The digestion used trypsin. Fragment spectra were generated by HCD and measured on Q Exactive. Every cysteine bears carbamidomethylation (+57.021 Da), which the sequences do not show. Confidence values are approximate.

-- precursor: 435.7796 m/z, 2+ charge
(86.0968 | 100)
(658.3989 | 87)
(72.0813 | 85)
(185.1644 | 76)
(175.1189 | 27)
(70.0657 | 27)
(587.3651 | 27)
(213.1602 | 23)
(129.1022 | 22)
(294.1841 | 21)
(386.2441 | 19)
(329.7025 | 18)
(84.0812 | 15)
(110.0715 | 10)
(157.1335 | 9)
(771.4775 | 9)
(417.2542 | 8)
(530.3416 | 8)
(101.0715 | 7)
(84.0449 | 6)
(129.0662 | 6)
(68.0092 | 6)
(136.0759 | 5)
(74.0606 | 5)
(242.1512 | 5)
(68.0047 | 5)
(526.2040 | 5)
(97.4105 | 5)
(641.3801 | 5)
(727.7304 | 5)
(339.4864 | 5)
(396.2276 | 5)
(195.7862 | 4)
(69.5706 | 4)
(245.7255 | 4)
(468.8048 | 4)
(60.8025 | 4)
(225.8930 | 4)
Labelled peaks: 86.0968 [imm. L/I], 658.3989 [y6], 72.0813 [imm. V], 185.1644 [a2], 175.1189 [y1], 587.3651 [y5], 213.1602 [b2], 294.1841 [y5++], 386.2441 [y7++], 329.7025 [y6++], 84.0812 [imm. K-NH3], 771.4775 [y7], 417.2542 [y3], 530.3416 [y4], 101.0715 [internal AG-CO], 129.0662 [internal AG], 242.1512 [internal LAG], 641.3801 [y6-NH3]
Best hit: VLAGLNKR, confident, 99%
Explained intensity: 79%